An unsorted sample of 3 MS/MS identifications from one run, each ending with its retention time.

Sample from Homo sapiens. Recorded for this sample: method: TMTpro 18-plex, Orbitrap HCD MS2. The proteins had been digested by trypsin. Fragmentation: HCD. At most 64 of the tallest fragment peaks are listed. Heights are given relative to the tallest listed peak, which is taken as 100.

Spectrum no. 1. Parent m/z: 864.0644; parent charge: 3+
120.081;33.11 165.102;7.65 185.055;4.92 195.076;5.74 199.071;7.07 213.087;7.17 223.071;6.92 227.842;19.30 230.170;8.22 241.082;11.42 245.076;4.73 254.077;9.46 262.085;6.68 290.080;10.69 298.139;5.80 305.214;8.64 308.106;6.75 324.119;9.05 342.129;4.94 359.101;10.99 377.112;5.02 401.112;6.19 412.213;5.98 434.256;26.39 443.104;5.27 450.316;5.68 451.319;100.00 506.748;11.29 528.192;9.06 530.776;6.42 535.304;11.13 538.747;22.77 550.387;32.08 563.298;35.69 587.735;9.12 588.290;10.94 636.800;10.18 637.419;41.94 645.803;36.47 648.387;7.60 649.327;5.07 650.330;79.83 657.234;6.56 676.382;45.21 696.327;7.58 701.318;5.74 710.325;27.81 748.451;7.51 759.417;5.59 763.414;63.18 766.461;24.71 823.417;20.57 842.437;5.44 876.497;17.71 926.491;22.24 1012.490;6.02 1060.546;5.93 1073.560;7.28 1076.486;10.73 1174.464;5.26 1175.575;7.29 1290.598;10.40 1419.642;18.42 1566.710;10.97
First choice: [+304.2071]-ETDILS[+79.9663]DDDEFC[+57.0215]ESVK[+304.2071]
Confidence in the match: 99%
Ions assigned: 120.081 = immonium F | 245.076 = int. DE | 262.085 = int. C[+57.0215]E-CO | 290.080 = int. C[+57.0215]E | 305.214 = cleaved tag | 308.106 = int. FC[+57.0215] | 359.101 = int. C[+57.0215]ES-H2O | 377.112 = int. C[+57.0215]ES | 434.256 = b1 | 451.319 = y1 | 535.304 = b2 | 550.387 = y2 | 637.419 = y3 | 650.330 = b3 | 748.451 = y4-H2O | 763.414 = b4 | 766.461 = y4 | 876.497 = b5 | 926.491 = y5 | 1060.546 = b7-H3PO4 | 1073.560 = y6 | 1175.575 = b8-H3PO4 | 1290.598 = b9-H3PO4 | 1419.642 = b10-H3PO4 | 1566.710 = b11-H3PO4
Recorded at 183.8 min

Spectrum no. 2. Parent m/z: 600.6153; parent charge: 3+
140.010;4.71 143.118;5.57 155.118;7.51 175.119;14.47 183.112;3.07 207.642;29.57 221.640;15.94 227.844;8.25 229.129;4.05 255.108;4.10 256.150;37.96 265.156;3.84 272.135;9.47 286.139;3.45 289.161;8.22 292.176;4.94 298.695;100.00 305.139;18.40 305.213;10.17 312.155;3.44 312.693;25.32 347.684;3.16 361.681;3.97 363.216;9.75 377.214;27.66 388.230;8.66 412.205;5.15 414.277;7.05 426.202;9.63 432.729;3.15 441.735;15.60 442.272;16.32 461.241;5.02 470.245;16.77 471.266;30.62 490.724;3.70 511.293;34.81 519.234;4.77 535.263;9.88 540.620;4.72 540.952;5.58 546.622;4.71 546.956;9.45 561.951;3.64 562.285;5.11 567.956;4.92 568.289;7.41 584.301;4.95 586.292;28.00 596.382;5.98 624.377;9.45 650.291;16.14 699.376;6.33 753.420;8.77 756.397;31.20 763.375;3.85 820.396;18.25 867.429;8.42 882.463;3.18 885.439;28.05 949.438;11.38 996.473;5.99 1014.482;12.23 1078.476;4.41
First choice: [+304.2071]-HS[+79.9663]LEEGLDM[+15.9949]VNR
Confidence in the match: 99%
Ions assigned: 175.119 = y1 | 221.640 = b1++ | 256.150 = b2-H3PO4++ | 272.135 = y2-NH3 | 286.139 = int. GLD | 289.161 = y2 | 305.139 = b2++ | 305.213 = cleaved tag | 312.693 = b3-H3PO4++ | 361.681 = b3++ | 377.214 = b4-H3PO4++ | 388.230 = y3 | 414.277 = a1 | 426.202 = b4++ | 441.735 = b5-H3PO4++ | 442.272 = b1 | 470.245 = b6-H3PO4++ | 471.266 = y4-CH4SO | 490.724 = b5++ | 511.293 = b2-H3PO4 | 519.234 = b6++ | 535.263 = y4 | 567.956 = parent-H3PO4+++ | 568.289 = parent-H3PO4+++ isotope | 584.301 = b8-H3PO4++ | 586.292 = y5-CH4SO | 624.377 = b3-H3PO4 | 650.291 = y5 | 699.376 = y6-CH4SO | 753.420 = b4-H3PO4 | 756.397 = y7-CH4SO | 763.375 = y6 | 820.396 = y7 | 882.463 = b5-H3PO4 | 885.439 = y8-CH4SO | 949.438 = y8 | 1014.482 = y9-CH4SO | 1078.476 = y9
Recorded at 120.8 min

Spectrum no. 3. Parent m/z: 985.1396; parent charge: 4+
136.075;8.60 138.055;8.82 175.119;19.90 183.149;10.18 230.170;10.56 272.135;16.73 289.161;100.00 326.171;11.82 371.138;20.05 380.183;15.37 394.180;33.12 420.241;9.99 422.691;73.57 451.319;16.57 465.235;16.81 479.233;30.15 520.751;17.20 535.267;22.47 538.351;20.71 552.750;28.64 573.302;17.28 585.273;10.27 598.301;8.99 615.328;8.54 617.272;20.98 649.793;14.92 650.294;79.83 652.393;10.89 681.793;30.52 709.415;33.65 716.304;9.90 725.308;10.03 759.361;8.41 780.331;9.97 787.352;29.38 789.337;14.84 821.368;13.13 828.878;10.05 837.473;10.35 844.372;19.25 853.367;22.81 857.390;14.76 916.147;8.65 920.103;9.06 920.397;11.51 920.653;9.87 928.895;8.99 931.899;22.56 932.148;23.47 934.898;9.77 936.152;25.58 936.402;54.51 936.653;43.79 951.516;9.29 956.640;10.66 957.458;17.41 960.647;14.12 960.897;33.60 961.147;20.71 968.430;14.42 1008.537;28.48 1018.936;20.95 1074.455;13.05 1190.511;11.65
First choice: [+304.2071]-DDDHGLM[+15.9949]EESQQYC[+57.0215]GS[+79.9663]S[+79.9663]EEDHGNQGNSK[+304.2071]
Confidence in the match: 90%
Ions assigned: 136.075 = immonium Y | 394.180 = b4++ | 420.241 = b1 | 422.691 = b5++ | 451.319 = y1 | 479.233 = b6++ | 535.267 = b2 | 538.351 = y2 | 552.750 = b7++ | 573.302 = y8++ | 617.272 = b8++ | 650.294 = b3 | 652.393 = y3 | 681.793 = b9++ | 709.415 = y4 | 716.304 = b10-H2O++ | 725.308 = b10++ | 759.361 = a4 | 780.331 = b11-H2O++ | 787.352 = b4 | 789.337 = b11++ | 837.473 = y5 | 844.372 = b5 | 853.367 = b12++ | 934.898 = b13++ | 951.516 = y6 | 957.458 = b6 | 960.647 = parent-H3PO4++++ | 960.897 = parent-H3PO4++++ isotope | 961.147 = parent-H3PO4++++ 2nd isotope | 1008.537 = y7
Recorded at 111.7 min